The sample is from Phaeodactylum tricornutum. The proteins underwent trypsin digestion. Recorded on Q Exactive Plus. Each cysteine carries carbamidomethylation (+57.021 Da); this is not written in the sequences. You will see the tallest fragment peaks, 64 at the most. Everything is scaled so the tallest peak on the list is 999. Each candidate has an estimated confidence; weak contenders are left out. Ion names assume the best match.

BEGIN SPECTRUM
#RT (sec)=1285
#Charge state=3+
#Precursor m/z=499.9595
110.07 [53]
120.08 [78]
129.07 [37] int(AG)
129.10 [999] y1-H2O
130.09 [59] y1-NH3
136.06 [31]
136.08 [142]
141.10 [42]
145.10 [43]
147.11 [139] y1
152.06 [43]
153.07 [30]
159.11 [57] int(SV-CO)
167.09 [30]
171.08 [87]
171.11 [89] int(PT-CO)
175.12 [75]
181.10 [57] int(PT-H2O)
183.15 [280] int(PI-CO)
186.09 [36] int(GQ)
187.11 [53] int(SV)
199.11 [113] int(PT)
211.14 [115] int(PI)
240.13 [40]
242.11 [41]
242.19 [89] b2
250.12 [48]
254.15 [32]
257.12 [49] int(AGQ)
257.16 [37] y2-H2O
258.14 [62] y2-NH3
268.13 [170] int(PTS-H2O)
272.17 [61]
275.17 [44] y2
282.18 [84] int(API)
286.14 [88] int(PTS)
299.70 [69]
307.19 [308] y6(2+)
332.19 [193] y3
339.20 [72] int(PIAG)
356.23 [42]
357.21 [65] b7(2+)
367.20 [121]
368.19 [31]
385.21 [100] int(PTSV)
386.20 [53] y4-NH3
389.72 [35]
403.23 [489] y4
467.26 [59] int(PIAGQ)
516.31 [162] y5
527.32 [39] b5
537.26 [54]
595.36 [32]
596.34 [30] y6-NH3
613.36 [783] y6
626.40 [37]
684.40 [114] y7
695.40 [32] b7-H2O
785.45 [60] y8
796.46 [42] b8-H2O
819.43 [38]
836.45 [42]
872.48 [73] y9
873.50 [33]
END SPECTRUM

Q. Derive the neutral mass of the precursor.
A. 1496.857 Da. Working: subtract the proton mass 1.00728 from the m/z, then multiply by 3.

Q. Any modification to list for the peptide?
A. No modification to report.

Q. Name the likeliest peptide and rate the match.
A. LKPTSVSTAPIAGQK 99%

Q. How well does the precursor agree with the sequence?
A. Calculated m/z: 499.9594; error: +0.3 ppm.